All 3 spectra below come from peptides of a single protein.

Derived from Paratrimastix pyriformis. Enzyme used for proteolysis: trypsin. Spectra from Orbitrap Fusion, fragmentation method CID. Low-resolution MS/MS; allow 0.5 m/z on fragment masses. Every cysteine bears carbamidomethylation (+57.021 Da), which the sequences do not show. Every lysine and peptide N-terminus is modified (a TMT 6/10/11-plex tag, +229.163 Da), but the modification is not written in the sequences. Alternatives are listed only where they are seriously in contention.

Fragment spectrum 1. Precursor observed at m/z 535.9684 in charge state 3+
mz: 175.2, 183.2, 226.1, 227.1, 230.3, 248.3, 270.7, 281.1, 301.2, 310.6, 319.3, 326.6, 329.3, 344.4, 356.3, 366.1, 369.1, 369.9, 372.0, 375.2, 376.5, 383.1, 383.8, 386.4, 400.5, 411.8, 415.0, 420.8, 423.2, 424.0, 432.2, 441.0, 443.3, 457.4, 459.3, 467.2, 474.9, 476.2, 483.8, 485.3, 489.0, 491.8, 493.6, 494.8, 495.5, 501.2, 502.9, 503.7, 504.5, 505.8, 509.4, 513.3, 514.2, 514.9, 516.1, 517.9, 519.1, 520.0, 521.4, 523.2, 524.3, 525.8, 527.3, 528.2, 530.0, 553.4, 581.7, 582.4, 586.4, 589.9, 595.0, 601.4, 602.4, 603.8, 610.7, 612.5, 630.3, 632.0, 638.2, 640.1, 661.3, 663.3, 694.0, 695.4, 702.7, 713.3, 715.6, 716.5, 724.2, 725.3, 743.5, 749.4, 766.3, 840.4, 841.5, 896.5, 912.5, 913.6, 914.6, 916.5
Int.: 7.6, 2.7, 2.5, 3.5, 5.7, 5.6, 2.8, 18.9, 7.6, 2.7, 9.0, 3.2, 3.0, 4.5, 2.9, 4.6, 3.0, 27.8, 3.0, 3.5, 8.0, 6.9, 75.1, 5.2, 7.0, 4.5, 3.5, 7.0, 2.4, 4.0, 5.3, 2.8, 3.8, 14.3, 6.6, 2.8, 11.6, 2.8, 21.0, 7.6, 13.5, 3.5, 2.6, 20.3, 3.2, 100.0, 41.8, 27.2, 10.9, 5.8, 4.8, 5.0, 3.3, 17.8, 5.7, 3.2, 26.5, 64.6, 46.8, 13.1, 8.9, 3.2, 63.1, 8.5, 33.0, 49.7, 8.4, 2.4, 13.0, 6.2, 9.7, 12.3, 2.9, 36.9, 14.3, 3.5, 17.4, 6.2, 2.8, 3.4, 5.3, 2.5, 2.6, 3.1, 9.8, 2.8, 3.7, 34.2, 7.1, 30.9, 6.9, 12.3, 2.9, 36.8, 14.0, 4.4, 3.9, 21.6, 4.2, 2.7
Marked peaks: 175.2 -> y1, 501.2 -> y4, 630.3 -> y5, 743.5 -> y6, 840.4 -> y7, 610.7 -> y11 2+, 386.4 -> b1, 319.3 -> b4 2+, 383.8 -> b5 2+, 489.0 -> b7 2+, 553.4 -> b8 2+, 603.8 -> b9 2+, 716.5 -> b11 2+, 749.4 -> b5-NH3, 595.0 -> b9-H2O 2+, 530.0 -> parent-H2O 3+, 841.5 -> y7 iso1
Shortlist:
* RPGPEPLETPQR	near certain, 99%

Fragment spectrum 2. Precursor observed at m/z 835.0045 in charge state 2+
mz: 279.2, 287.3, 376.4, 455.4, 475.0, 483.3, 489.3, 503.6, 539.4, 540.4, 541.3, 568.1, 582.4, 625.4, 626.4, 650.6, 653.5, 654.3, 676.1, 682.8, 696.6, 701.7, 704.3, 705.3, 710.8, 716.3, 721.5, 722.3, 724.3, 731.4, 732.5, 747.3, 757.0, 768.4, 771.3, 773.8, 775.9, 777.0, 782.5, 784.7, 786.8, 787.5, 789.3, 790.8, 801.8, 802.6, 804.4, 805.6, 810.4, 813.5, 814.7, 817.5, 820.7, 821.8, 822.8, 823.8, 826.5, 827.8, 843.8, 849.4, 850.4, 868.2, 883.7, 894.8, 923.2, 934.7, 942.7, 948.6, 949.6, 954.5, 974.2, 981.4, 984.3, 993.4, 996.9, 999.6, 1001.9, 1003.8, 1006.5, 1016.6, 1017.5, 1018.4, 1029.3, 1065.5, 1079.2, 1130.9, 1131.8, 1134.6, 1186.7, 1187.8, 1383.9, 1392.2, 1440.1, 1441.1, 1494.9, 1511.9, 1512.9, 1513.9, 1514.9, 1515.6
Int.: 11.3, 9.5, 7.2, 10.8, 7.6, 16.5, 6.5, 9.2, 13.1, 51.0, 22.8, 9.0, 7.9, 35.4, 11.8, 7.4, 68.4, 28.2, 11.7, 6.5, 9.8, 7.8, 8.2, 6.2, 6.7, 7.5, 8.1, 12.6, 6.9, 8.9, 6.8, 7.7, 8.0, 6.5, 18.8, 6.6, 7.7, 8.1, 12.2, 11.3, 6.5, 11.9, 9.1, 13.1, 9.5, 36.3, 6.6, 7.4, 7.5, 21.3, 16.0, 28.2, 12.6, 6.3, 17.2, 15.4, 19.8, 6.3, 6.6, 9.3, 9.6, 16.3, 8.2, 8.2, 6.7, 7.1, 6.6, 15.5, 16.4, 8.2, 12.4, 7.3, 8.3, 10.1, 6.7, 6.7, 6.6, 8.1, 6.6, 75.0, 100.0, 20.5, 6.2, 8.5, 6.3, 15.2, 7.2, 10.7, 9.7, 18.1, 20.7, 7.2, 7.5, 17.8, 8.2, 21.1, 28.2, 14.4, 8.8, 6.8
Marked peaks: 721.5 -> y7, 1016.6 -> y10, 1186.7 -> y12, 287.3 -> b1, 483.3 -> b3, 540.4 -> b4, 653.5 -> b5, 849.4 -> b7, 948.6 -> b8, 1494.9 -> b14, 999.6 -> y10-NH3, 455.4 -> a3, 625.4 -> a5, 541.3 -> b4 iso1, 654.3 -> b5 iso1
Shortlist:
* GPVGLPVVGAGFLTR	near certain, 99%

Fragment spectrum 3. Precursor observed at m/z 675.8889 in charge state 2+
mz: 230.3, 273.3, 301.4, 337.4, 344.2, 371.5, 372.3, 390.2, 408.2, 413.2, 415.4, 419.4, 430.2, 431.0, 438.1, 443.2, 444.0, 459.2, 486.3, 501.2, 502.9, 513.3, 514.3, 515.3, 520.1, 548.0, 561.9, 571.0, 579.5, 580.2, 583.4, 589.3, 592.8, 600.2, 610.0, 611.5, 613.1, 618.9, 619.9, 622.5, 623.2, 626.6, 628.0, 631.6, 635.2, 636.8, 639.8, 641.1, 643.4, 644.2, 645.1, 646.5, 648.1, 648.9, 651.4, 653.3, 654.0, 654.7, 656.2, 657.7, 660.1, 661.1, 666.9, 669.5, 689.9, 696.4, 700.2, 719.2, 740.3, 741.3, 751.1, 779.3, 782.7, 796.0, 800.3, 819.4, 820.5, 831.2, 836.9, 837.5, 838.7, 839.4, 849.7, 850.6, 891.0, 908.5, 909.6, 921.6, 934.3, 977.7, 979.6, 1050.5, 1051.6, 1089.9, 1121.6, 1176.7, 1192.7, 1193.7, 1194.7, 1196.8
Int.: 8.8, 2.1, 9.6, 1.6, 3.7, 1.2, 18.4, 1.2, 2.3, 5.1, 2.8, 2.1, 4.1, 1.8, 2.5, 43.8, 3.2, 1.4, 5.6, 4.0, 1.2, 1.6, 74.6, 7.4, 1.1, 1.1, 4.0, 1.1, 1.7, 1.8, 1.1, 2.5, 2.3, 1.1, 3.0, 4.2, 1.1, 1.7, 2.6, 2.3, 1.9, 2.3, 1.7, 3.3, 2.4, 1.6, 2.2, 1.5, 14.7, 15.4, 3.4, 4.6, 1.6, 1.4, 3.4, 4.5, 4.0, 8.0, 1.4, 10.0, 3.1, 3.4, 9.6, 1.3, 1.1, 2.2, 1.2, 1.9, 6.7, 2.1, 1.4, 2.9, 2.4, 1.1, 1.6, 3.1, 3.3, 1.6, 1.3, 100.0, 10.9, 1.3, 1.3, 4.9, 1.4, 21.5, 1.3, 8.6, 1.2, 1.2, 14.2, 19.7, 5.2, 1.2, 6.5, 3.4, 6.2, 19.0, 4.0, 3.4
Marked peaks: 430.2 -> y4, 501.2 -> y5, 643.4 -> y7, 740.3 -> y8, 837.5 -> y9, 419.4 -> y9 2+, 908.5 -> y10, 979.6 -> y11, 1050.5 -> y12, 301.4 -> b1, 372.3 -> b2, 443.2 -> b3, 514.3 -> b4, 611.5 -> b5, 779.3 -> b7, 850.6 -> b8, 921.6 -> b9, 1176.7 -> b12, 413.2 -> y4-NH3, 819.4 -> y9-H2O, 820.5 -> y9-NH3, 273.3 -> a1, 344.2 -> a2, 415.4 -> a3, 486.3 -> a4, 666.9 -> parent-H2O 2+, 444.0 -> b3 iso1, 515.3 -> b4 iso1, 741.3 -> y8 iso1, 909.6 -> y10 iso1, 1051.6 -> y12 iso1
Shortlist:
* AAAAPPAAAPASR	near certain, 99%

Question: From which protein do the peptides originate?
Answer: C3H1-type domain-containing protein (PAPYR_428, A0ABQ8UVP3).